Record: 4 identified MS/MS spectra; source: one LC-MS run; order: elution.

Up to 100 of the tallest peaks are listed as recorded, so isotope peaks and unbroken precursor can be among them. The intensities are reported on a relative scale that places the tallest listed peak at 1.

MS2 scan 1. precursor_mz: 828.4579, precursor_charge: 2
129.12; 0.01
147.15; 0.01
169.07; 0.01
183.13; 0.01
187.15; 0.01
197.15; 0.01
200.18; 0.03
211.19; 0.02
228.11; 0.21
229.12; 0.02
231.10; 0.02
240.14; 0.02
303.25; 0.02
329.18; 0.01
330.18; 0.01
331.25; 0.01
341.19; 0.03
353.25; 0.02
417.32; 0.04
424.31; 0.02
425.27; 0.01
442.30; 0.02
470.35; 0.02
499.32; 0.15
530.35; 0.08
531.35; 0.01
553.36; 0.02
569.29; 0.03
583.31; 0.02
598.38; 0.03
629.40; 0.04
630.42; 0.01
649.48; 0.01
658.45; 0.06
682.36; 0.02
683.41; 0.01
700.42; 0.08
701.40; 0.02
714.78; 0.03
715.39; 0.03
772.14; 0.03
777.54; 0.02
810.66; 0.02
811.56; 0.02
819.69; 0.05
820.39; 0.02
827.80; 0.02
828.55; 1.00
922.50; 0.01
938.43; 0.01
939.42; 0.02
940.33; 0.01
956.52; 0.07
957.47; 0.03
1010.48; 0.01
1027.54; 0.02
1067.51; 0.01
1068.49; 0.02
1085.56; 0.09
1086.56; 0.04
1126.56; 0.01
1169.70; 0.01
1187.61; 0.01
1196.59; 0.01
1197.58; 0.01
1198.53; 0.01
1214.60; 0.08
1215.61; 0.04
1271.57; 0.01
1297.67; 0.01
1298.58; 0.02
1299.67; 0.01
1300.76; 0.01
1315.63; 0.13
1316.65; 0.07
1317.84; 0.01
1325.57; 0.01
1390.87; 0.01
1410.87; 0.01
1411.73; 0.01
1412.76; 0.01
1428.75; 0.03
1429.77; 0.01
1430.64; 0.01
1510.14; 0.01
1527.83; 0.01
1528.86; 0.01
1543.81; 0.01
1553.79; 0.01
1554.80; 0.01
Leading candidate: LNITEEQQAVLNRK (prob. 99%)
Ion assignments:
228.11,b2
1315.63,y11
1085.56,y9
530.35,y4
1214.60,y10
700.42,y6
956.52,y8
1316.65,y11 13C
658.45,y11^2
819.69,parent-18^2
629.40,y5
1215.61,y10 13C
1086.56,y9 13C
417.32,y3
715.39,y12^2
772.14,y13^2
957.47,y8 13C
341.19,b3
1428.75,y12
200.18,a2
442.30,b4
682.36,b6-18
820.39,parent-17^2
1298.58,y11-17
424.31,b4-18
701.40,y6 13C
553.36,b5-18
303.25,y2
211.19,b2-17
1027.54,b9
1068.49,y9-17
1197.58,y10-17
1429.77,y12 13C
531.35,y4 13C
630.42,y5 13C
1010.48,b9-17
129.12,y1-18
1299.67,y11-17 13C
938.43,b8-18
147.15,y1
1126.56,b10
1297.67,y11-18
1067.51,y9-18
1196.59,y10-18
1198.53,y10-17 13C
1411.73,y12-17
1412.76,y12-17 13C

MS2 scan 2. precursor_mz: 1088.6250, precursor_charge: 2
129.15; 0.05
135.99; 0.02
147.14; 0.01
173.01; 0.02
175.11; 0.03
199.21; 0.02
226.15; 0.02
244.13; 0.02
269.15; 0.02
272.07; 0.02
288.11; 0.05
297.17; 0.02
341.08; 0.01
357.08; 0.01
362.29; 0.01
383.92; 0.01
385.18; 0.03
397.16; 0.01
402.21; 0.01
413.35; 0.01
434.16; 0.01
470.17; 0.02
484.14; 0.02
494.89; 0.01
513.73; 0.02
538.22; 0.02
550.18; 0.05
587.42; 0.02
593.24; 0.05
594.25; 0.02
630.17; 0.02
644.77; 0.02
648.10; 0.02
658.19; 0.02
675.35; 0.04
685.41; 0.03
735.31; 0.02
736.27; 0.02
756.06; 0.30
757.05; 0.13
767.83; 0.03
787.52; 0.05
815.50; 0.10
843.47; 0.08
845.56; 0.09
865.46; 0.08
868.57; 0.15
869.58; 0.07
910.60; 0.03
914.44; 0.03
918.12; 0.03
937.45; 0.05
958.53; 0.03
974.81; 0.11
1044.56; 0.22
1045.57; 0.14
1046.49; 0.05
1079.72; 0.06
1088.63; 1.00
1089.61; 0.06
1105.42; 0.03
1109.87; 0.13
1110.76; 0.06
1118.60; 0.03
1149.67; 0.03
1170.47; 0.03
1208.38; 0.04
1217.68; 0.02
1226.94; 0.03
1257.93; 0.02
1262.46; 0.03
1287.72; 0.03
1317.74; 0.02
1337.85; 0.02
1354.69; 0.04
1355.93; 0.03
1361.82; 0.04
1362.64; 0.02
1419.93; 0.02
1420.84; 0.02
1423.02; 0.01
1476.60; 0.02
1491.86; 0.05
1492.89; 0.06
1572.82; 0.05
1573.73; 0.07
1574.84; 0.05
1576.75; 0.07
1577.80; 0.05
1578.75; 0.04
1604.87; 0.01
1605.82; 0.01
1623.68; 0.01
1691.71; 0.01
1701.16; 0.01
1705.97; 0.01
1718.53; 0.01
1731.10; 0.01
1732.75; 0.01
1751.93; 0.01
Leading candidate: LDKSQIHDIVLVGGSTRIPK (prob. 99%)
Ion assignments:
974.81,y18^2
815.50,y8
1079.72,parent-18^2
1492.89,y14 13C
129.15,y1-18
1491.86,y14
937.45,b8
1354.69,y13
1361.82,b12
1262.46,b11
685.41,b6
914.44,y9
1149.67,b10
1362.64,b12 13C
244.13,y2
1337.85,y13-17
226.15,y2-18
1604.87,y15
147.14,y1
1605.82,y15 13C

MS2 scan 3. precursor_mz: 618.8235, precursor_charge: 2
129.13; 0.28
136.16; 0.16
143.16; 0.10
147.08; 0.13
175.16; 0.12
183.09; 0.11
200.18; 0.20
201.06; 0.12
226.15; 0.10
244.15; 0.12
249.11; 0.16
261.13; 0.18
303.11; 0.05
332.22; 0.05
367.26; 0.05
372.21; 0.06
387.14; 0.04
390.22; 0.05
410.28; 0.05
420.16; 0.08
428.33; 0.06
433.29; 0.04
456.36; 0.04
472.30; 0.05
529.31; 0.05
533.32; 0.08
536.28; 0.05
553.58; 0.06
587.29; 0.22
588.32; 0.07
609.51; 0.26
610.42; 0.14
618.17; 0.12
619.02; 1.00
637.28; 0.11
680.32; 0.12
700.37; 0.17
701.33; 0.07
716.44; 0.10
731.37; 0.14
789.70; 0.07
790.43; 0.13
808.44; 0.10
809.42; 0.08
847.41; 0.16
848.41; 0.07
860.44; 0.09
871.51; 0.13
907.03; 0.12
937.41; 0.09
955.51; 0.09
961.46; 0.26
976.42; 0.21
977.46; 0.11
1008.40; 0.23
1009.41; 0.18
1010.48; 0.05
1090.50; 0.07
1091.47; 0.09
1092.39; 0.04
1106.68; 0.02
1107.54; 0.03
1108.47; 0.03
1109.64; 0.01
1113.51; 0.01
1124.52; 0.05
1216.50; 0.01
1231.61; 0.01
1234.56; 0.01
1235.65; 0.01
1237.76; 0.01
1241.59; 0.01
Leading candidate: RAPFDLFENK (prob. 98%)
Ion assignments:
129.13,a1 or y1-18
609.51,parent-18^2
587.29,b5
976.42,b8
200.18,a2
261.13,y2
700.37,b6
847.41,b7
147.08,y1
977.46,b8 13C
701.33,b6 13C
848.41,b7 13C
1090.50,b9
588.32,b5 13C
372.21,y3-18
472.30,b4
390.22,y3

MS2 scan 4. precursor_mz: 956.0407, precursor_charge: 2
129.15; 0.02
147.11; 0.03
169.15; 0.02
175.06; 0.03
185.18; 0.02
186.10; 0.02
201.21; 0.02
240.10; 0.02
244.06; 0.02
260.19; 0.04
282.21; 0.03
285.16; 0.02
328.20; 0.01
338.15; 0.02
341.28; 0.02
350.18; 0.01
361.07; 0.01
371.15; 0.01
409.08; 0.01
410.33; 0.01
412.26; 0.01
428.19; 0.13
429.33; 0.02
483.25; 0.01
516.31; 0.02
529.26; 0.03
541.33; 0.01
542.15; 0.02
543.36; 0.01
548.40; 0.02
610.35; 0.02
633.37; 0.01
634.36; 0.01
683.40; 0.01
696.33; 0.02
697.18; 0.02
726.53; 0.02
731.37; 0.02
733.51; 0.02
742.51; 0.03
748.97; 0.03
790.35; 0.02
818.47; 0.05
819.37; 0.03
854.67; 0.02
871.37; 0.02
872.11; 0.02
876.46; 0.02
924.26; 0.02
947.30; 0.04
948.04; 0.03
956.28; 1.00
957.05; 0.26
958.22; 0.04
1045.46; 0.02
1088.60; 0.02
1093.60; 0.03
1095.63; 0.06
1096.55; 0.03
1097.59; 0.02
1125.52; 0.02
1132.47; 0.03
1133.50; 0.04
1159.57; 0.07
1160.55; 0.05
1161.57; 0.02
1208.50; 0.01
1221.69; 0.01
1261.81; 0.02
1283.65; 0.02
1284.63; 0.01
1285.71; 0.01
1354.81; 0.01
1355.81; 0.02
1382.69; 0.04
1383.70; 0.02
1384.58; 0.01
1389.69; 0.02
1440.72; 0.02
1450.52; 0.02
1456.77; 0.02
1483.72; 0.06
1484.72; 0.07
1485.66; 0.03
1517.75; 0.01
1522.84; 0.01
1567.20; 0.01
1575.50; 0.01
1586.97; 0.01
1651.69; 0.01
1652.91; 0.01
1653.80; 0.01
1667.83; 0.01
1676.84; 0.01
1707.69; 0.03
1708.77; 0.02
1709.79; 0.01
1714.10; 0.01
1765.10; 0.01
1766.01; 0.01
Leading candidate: RSPAAFTSPPIGTVTPALK (prob. 99%)
Ion assignments:
428.19,y4
1484.72,b15 13C
1483.72,b15
818.47,b8
947.30,parent-18^2
260.19,y2
1382.69,b14
529.26,y5
1093.60,y11
147.11,y1
742.51,b15^2
819.37,b8 13C
1125.52,b11
790.35,a8
244.06,b2
731.37,b7
1383.70,b14 13C
429.33,y4 13C
1283.65,b13
610.35,y6-18
341.28,b3
1284.63,b13 13C
483.25,b5
412.26,b4
1651.69,b17
1766.01,b18 13C
1765.10,b18
1667.83,y17

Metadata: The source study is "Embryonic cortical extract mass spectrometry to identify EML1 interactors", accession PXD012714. Taxon: Mus musculus. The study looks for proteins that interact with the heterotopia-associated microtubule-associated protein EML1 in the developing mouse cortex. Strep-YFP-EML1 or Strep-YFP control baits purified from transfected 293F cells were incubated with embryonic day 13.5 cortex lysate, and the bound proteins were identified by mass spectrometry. Peptides were produced with trypsin as the protease. Instrument: Orbitrap Fusion; fragmentation: HCD. Expect fragment mass errors of up to 0.5 m/z.